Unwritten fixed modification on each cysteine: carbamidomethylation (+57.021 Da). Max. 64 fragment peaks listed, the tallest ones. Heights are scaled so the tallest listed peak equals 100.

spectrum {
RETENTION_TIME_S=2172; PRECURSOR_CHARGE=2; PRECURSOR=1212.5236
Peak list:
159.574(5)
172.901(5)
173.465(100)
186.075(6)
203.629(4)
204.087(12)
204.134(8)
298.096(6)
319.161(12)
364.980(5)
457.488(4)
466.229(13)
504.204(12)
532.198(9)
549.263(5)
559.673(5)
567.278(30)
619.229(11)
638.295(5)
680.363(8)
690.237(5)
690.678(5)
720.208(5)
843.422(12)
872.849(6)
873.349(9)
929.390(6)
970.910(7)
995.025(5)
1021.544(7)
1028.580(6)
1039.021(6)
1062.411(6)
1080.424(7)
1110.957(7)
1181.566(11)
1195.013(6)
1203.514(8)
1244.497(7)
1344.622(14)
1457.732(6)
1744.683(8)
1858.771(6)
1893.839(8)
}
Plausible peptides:
1. YACHSTCSIYGSGHYITFDGK | 99%
Modifications: only the fixed ones
Calculated monoisotopic mass: 2423.0311 Da
Matched intensity: 49%
Bonds covered: 10 of 20
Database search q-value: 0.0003
Measured neutral mass: 2423.033 Da
Residues whose order the peaks leave open: Y1-H4, T6-I9, G11-H14, G20-K21
Peak identities: y2 at 204.13; int. CH at 298.10; y3 at 319.16; y4 at 466.23; a4 at 504.20; b4 at 532.20; y5-H2O at 549.26; y5 at 567.28; b5 at 619.23; y6 at 680.36; y7 at 843.42; b15^2+ at 872.85; b15^2+ M+1 at 873.35; b16^2+ at 929.39; b17-H2O^2+ at 970.91; b9-H2O at 1062.41; b9 at 1080.42; b19^2+ at 1110.96; y11 at 1181.57; prec-H2O^2+ at 1203.51; y12 at 1344.62; b15 at 1744.68

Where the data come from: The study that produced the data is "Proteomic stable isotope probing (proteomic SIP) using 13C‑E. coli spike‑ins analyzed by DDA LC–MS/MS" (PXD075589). Benchmarking of proteomic stable isotope probing: peptides from E. coli grown with defined 13C enrichment (2%, 5%, 50%) were spiked into mouse fecal microbiome peptides at 10:1 or 100:1 ratios, in triplicate. The aim was to assess detection and atom% quantification of labeled peptides in a complex community background. Conditions of this sample: organism: mouse gut microbiome with Escherichia coli spike-in; material: feces peptides spiked with E. coli peptides; treatment: 13C-labeled E. coli peptide spike-in; dose: 2 atom% 13C. The proteins underwent trypsin digestion. Spectra from Orbitrap Fusion, fragmentation method HCD.